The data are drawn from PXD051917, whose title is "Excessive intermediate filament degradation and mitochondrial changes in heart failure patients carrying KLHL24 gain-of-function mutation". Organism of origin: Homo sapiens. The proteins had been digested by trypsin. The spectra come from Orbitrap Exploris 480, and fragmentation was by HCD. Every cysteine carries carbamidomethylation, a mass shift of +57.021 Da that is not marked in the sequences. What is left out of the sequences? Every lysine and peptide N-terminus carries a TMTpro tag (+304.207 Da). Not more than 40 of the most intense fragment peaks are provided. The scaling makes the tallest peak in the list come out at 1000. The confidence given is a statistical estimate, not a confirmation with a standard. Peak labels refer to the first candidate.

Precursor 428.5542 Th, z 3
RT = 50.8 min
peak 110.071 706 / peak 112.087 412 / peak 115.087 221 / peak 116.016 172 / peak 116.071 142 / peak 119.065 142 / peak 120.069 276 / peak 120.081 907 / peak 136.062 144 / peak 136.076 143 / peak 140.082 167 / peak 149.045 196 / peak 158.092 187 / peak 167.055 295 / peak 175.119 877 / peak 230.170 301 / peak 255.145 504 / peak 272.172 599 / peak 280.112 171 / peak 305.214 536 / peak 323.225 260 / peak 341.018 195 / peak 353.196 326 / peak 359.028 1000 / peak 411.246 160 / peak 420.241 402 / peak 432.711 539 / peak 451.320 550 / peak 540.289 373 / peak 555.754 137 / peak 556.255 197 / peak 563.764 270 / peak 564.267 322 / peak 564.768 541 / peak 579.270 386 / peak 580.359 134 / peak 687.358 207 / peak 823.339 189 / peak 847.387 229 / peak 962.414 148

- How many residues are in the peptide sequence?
  Number of residues: 7.

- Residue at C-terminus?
  Arginine (R)

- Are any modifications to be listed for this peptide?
  No, nothing to report.

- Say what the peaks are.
  - 175.119: y1+
- 272.172: y2+
- 432.711: y6++
- 420.241: b1+
- 158.092: y1-NH3+
- 255.145: y2-NH3+
- 411.246: y3-NH3+
- 540.289: y4-NH3+
- 687.358: y5-NH3+
- 847.387: y6-NH3+
- 112.087: imm R-NH3
- 120.081: imm F
- 305.214: intact tag

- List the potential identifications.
  DCFERPR - 95%

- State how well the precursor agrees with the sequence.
  Since the calculated m/z is 428.5544, the error works out to -0.4 ppm.